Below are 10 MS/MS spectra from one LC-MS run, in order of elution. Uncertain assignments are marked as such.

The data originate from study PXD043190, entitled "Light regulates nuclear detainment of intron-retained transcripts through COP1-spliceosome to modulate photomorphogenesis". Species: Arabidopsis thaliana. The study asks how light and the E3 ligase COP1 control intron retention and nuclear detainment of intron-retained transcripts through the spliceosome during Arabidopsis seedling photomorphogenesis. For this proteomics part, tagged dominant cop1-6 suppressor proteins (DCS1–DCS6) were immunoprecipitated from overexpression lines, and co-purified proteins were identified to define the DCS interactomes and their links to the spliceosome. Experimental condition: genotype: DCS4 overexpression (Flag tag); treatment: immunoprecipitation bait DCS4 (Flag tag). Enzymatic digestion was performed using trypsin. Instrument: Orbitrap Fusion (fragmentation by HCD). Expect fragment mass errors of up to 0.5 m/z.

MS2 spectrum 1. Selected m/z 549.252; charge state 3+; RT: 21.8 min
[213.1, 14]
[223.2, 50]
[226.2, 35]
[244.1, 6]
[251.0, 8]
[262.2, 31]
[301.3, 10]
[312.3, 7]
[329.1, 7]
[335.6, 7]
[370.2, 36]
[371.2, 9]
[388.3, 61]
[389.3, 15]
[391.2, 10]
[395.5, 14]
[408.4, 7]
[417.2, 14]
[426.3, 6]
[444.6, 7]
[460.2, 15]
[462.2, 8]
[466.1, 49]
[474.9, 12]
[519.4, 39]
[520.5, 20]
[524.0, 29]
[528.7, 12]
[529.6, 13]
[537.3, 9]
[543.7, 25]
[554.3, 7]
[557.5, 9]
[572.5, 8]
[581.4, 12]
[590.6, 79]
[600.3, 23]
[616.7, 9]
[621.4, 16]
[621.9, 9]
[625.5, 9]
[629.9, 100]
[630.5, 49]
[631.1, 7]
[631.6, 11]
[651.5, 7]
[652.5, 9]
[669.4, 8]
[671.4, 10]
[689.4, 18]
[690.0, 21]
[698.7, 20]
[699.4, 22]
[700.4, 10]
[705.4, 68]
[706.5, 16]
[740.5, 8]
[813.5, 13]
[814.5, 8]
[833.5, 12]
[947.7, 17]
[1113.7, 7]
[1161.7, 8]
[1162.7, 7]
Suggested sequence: SYHPDVNKDAGAEDK [very strong, 99%]
Chemical formula: C69H104N20O27; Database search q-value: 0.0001
Peak assignments: 223.2 a2+, 262.2 y2+, 370.2 b3-H2O+, 371.2 b3-H2O+ isotope, 388.3 b3+, 389.3 b3+ isotope, 391.2 y3+, 408.4 y8-H2O++, 417.2 y8++, 466.1 y13+++, 519.4 y5+, 524.0 y10++, 528.7 b9++, 543.7 parent-H2O+++, 581.4 y11++, 600.3 b5+, 629.9 y12++, 698.7 y13++, 699.4 b6+, 700.4 b6+ isotope, 705.4 y7+, 706.5 y7+ isotope, 813.5 b7+, 814.5 b7+ isotope, 833.5 y8+, 947.7 y9+, 1161.7 y11+, 1162.7 y11+ isotope

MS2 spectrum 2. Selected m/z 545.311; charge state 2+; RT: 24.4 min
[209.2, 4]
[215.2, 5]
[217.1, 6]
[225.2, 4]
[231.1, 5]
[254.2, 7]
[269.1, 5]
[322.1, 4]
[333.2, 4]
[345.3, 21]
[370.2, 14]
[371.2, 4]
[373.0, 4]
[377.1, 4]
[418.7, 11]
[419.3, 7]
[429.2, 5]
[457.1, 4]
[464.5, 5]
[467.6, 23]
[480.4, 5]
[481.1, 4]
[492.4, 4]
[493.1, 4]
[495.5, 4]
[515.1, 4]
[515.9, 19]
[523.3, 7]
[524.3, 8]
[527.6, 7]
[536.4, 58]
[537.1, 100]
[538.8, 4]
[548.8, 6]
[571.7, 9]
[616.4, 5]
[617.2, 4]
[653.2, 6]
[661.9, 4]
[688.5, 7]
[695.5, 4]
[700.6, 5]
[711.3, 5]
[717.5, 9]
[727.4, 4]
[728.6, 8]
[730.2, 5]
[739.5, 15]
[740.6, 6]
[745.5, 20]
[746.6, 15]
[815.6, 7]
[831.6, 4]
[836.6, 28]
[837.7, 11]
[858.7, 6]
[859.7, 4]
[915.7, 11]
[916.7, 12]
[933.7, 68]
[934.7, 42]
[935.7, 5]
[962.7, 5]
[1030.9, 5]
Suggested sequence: RPPPPAEIGR [very strong, 99%]
Chemical formula: C48H80N16O13; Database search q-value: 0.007
Peak assignments: 345.3 y3+, 370.2 y7++, 418.7 y8++, 467.6 y9++, 536.4 parent-H2O++, 616.4 b6+, 727.4 b7-H2O+, 728.6 b7-NH3+, 739.5 y7+, 740.6 y7+ isotope, 745.5 b7+, 836.6 y8+, 837.7 y8+ isotope, 858.7 b8+, 859.7 b8+ isotope, 915.7 b9+, 933.7 y9+, 934.7 y9+ isotope

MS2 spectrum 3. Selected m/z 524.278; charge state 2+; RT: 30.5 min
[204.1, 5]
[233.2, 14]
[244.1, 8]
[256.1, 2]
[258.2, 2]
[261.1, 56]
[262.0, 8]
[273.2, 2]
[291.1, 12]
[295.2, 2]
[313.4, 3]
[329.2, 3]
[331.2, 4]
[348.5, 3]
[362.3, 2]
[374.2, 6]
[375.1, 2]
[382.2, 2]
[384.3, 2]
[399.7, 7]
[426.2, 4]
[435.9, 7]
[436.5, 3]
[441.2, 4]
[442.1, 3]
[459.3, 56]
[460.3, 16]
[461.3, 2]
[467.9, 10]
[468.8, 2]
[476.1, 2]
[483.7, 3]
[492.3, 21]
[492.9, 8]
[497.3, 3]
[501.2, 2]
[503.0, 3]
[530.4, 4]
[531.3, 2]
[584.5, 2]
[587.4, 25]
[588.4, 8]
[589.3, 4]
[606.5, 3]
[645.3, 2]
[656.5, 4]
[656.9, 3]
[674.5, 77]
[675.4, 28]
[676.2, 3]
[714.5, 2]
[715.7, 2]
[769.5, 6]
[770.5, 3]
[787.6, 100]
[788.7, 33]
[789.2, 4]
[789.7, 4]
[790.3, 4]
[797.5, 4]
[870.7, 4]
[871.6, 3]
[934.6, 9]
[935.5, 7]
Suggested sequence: IM[+15.9949]ISGAPASGK [very strong, 99%]
Chemical formula: C44H78N12O15S; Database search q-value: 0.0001
Peak assignments: 204.1 y2+, 233.2 a2+, 261.1 b2+, 273.2 y3-H2O+, 291.1 y3+, 362.3 y4+, 374.2 b3+, 459.3 y5+, 460.3 y5+ isotope, 467.9 y10++, 530.4 y6+, 587.4 y7+, 588.4 y7+ isotope, 656.5 y8-H2O+, 674.5 y8+, 675.4 y8+ isotope, 769.5 y9-H2O+, 787.6 y9+, 788.7 y9+ isotope, 934.6 y10+, 935.5 y10+ isotope

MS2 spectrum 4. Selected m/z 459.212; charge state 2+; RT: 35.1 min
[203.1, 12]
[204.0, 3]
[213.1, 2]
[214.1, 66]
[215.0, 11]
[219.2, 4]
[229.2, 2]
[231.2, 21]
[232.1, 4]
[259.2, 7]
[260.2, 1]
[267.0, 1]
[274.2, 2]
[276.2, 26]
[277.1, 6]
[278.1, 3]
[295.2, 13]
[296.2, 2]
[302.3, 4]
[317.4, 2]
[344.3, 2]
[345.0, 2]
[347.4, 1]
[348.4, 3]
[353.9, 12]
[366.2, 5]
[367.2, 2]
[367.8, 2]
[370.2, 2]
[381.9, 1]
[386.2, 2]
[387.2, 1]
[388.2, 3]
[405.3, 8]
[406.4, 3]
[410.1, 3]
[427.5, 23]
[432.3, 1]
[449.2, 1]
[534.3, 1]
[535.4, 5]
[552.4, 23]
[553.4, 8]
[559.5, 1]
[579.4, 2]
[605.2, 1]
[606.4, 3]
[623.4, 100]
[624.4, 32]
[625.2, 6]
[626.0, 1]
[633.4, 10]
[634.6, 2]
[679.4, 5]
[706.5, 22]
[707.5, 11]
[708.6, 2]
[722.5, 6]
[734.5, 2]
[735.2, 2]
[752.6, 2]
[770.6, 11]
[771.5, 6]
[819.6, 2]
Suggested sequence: FM[+15.9949]AFETR [very strong, 99%]
Chemical formula: C41H60N10O12S; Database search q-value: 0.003
Peak assignments: 259.2 y2-NH3+, 276.2 y2+, 295.2 b2+, 348.4 b3-H2O+, 366.2 b3+, 388.2 y3-NH3+, 405.3 y3+, 406.4 y3+ isotope, 535.4 y4-NH3+, 552.4 y4+, 553.4 y4+ isotope, 606.4 y5-NH3+, 623.4 y5+, 624.4 y5+ isotope, 770.6 y6+, 771.5 y6+ isotope

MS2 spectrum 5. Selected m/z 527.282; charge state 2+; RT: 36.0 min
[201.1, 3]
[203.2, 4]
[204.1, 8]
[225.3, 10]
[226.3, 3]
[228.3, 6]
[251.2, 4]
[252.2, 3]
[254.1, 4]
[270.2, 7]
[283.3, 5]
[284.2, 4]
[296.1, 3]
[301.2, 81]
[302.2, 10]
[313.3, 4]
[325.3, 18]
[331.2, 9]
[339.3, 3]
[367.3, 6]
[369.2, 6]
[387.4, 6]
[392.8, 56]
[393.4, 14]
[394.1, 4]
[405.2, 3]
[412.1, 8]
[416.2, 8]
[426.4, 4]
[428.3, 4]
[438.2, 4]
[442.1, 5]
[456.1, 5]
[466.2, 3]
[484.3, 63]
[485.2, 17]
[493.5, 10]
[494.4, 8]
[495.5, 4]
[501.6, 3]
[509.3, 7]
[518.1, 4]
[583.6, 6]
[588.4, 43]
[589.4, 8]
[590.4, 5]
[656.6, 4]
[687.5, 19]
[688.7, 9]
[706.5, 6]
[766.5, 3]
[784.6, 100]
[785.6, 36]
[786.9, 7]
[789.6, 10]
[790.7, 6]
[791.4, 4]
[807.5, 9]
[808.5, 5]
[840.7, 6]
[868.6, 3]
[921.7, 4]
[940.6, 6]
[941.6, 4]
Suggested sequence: LGVPVGDDPGK [very strong, 99%]
Chemical formula: C46H76N12O16; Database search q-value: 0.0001
Peak assignments: 204.1 y2+, 270.2 b3+, 283.3 y3-H2O+, 301.2 y3+, 339.3 a4+, 367.3 b4+, 392.8 y8++, 416.2 y4+, 588.4 y6+, 589.4 y6+ isotope, 687.5 y7+, 688.7 y7+ isotope, 784.6 y8+, 785.6 y8+ isotope, 940.6 y10+, 941.6 y10+ isotope

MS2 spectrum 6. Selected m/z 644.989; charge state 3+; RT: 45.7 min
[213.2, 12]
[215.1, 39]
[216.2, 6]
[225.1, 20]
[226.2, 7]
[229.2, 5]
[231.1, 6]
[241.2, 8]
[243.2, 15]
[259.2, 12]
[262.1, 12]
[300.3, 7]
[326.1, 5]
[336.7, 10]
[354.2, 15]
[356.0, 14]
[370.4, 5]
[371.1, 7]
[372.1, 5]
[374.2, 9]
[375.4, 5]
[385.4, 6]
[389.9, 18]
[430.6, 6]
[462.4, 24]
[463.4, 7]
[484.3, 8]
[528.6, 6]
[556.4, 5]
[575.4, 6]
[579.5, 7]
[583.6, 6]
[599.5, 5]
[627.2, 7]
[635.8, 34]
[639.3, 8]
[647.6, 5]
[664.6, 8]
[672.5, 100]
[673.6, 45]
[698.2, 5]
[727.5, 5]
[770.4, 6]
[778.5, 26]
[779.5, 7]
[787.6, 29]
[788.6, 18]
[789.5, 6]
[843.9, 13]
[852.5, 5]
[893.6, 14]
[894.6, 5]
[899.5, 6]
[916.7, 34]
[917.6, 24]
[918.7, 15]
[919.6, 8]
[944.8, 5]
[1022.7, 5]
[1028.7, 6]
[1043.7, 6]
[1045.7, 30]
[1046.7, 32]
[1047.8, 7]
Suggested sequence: VIVEAALNTEDPQYQDK [strong, 90%]
Chemical formula: C84H133N21O31; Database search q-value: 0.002
Peak assignments: 213.2 b2+, 262.1 y2+, 389.9 y6++ or y3+, 484.3 a5+, 583.6 b6+, 778.5 y6+, 779.5 y6+ isotope

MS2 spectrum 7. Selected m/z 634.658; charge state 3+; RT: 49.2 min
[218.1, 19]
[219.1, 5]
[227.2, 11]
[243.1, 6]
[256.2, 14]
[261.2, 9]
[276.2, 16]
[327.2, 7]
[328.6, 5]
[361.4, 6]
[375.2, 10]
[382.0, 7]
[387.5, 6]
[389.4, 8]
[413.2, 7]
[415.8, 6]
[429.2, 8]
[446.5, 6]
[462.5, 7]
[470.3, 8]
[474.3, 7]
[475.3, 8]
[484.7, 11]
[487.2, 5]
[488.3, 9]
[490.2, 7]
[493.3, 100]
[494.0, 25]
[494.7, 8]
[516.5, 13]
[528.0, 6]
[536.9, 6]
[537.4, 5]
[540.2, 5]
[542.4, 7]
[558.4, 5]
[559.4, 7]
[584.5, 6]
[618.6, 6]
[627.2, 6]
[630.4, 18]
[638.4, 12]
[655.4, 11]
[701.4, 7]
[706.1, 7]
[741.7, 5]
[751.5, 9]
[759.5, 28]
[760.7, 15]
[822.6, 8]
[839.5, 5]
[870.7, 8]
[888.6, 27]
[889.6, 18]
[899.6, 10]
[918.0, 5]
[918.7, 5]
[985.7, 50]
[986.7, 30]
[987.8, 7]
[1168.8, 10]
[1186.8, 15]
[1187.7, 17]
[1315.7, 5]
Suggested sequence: VVGAFLEGGSPEENNAIAK [very strong, 99%]
Chemical formula: C83H132N22O29; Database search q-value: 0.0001
Peak assignments: 218.1 y2+, 256.2 b3+, 327.2 b4+, 415.8 b9++, 474.3 b5+, 493.3 y9++, 516.5 y5+, 528.0 y10-H2O++, 536.9 y10++, 630.4 y6+, 759.5 y7+, 760.7 y7+ isotope, 888.6 y8+, 889.6 y8+ isotope, 899.6 b10-H2O+, 985.7 y9+, 986.7 y9+ isotope, 1186.8 y12+, 1315.7 y13+

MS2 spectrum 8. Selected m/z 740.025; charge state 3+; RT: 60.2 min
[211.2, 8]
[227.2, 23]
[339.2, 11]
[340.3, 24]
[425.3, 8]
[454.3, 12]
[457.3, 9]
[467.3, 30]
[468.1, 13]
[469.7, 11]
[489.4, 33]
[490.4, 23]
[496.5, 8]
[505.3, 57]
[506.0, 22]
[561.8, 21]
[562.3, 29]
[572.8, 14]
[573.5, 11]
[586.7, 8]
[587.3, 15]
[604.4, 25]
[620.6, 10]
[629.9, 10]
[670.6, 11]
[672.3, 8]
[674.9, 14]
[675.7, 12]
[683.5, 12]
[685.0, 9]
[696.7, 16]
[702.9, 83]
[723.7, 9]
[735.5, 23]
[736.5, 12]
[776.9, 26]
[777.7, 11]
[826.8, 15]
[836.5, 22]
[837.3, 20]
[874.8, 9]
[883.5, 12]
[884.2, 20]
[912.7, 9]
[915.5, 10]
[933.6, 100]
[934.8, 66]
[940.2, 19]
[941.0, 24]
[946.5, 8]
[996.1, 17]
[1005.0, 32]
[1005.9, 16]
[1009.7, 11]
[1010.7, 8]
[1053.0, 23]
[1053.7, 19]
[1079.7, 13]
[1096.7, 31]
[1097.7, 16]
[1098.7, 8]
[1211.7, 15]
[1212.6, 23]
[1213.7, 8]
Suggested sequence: LPELNVFGHDYPTMDGSAVR [very strong, 99%]
Chemical formula: C98H148N26O31S; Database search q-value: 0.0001; Organism: Arabidopsis thaliana
Peak assignments: 211.2 b2+, 340.3 b3+, 425.3 a4+, 467.3 y9++, 469.7 y13+++, 489.4 y5+, 561.8 b10++, 604.4 y6+, 674.9 y12++, 735.5 y7+, 736.5 y7+ isotope, 776.9 y14++, 826.8 y15++, 836.5 y8+, 883.5 y16++, 933.6 y9+, 940.2 y17++, 1053.0 y19++, 1096.7 y10+, 1097.7 y10+ isotope, 1211.7 y11+

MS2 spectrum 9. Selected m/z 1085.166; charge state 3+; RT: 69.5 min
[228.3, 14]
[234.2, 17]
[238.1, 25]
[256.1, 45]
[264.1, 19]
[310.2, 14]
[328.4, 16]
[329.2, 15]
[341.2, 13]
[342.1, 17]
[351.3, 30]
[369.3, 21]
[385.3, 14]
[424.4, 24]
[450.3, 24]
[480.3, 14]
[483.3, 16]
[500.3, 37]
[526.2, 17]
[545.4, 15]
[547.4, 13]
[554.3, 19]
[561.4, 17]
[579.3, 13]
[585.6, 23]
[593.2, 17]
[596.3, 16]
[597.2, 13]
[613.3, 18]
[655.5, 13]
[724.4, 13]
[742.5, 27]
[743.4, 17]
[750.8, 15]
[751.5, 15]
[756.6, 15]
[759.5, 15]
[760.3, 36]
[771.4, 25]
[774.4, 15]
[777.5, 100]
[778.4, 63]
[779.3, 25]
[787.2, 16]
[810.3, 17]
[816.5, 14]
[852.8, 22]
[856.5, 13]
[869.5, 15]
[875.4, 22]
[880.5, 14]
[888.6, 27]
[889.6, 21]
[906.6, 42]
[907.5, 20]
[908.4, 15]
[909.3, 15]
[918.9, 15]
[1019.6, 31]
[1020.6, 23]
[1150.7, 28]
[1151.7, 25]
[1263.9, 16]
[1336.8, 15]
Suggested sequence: LM[+15.9949]DYGFHGPTMSWPVPGTLMIEPTESESK [moderate, 75%]; LMDYGFHGPTM[+15.9949]SWPVPGTLMIEPTESESK [very weak, 10%]
Localization is not certain.
Peak assignments for the leading candidate: 234.2 y2+, 450.3 y4+, 561.4 y5-H2O+, 579.3 y5+, 596.3 b5+, 759.5 y7-H2O+, 760.3 y14++, 777.5 y7+, 778.4 y7+ isotope, 880.5 b7+, 906.6 y8+, 907.5 y8+ isotope, 1019.6 y9+, 1020.6 y9+ isotope, 1150.7 y10+, 1151.7 y10+ isotope

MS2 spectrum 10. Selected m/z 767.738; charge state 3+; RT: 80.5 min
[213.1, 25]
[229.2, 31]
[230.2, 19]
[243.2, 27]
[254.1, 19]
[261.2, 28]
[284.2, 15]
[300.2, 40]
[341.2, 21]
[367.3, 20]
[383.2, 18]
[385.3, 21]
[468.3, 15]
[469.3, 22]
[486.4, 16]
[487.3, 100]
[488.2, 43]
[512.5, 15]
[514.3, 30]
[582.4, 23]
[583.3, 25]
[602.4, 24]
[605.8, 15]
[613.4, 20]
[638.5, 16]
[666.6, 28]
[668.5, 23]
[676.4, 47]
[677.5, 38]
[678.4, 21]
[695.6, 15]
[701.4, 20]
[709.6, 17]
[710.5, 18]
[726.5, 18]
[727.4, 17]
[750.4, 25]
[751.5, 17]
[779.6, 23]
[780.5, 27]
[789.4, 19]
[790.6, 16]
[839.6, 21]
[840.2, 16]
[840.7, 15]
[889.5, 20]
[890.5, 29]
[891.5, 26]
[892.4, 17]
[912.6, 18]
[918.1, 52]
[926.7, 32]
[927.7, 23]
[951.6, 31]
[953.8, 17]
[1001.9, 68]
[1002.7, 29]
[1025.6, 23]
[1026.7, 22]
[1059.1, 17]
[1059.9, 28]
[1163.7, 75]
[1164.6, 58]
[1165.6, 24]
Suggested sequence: LEGLPGVLFVLPDSYVDPENK [very strong, 99%]
Chemical formula: C107H165N23O33; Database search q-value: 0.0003
Peak assignments: 243.2 b2+, 261.2 y2+, 300.2 b3+, 469.3 y4-H2O+, 487.3 y4+, 488.2 y4+ isotope, 582.4 y10++, 602.4 y5+, 666.6 b7+, 701.4 y6+, 710.5 b14-H2O++, 779.6 b8+, 926.7 b9+, 927.7 b9+ isotope, 951.6 y8+, 1001.9 y18++, 1025.6 b10+, 1163.7 y10+, 1164.6 y10+ isotope